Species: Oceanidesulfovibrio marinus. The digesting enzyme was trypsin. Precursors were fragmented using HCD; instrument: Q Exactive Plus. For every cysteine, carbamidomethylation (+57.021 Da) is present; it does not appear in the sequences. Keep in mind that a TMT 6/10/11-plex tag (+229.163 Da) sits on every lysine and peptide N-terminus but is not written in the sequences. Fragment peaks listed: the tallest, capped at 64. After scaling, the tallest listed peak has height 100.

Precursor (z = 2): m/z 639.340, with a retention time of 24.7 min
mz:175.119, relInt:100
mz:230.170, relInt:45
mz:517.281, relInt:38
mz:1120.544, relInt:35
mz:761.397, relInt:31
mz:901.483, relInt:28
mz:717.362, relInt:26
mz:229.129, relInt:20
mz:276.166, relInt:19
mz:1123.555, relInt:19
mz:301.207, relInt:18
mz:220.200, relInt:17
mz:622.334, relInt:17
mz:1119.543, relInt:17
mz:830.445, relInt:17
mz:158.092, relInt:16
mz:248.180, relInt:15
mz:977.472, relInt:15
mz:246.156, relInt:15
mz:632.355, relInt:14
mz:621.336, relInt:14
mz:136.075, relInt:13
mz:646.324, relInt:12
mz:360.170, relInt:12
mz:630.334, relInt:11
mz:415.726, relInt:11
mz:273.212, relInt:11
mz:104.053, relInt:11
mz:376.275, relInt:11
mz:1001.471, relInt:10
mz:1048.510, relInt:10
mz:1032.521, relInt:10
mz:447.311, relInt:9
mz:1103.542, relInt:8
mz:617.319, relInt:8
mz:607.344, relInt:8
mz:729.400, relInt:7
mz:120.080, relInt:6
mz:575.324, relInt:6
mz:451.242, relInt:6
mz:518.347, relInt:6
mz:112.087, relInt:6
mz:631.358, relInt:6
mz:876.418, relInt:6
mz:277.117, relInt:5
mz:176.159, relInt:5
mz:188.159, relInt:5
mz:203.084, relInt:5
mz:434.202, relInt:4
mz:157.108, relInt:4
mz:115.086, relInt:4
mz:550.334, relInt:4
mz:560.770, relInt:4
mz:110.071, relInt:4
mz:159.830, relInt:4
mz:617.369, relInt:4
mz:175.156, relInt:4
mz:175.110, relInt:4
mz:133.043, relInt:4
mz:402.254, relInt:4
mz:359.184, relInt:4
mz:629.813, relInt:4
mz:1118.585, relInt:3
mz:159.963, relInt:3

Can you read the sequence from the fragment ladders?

Since the precursor at m/z 639.340 has charge 2+, its neutral mass is 1276.665 Da.

Beginning at water plus a proton (19.018), read the y ions from the C-terminus:
y1 175.119: +156.101 = R
y2 246.156: +71.037 = A
y ion 632.355: +386.199 = a stretch of undetermined residues
y ion 761.397: +129.042 = E
y ion 876.418: +115.021 = D
y ion 977.472: +101.054 = T
MH+ exceeds the last y ion by 300.20, corresponding to A with the terminal +229.16

b series read N-terminus first; origin at a proton (1.007):
b1 301.207: +300.200 = A with the terminal +229.16
b2 402.254: +101.047 = T
b3 517.281: +115.027 = D
b4 646.324: +129.043 = E
b5 717.362: +71.038 = A
b6 830.445: +113.083 = L/I
b7 901.483: +71.038 = A
b8 1032.521: +131.038 = M
From the end of the b ladder to the whole peptide (MH+, less water): 227.14 = a gap that could be A + R, or L/I + N, or Q + V

The peptide in the match is ATDEALAMAR, at 1276.665 Da by calculation. The ladders do not distinguish L from I.

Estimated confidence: secure, 99%
Interpreted peaks: {"104.053": "imm. M", "112.087": "imm. R-NH3", "157.108": "y1-H2O", "158.092": "y1-NH3", "175.119": "y1", "203.084": "int. AM", "229.129": "y2-NH3", "230.170": "cleaved tag", "246.156": "y2", "273.212": "a1", "301.207": "b1", "359.184": "y3-H2O", "360.170": "y3-NH3", "402.254": "b2", "517.281": "b3", "630.334": "parent-H2O++", "632.355": "y6", "646.324": "b4", "717.362": "b5", "761.397": "y7", "830.445": "b6", "876.418": "y8", "901.483": "b7", "977.472": "y9", "1032.521": "b8"}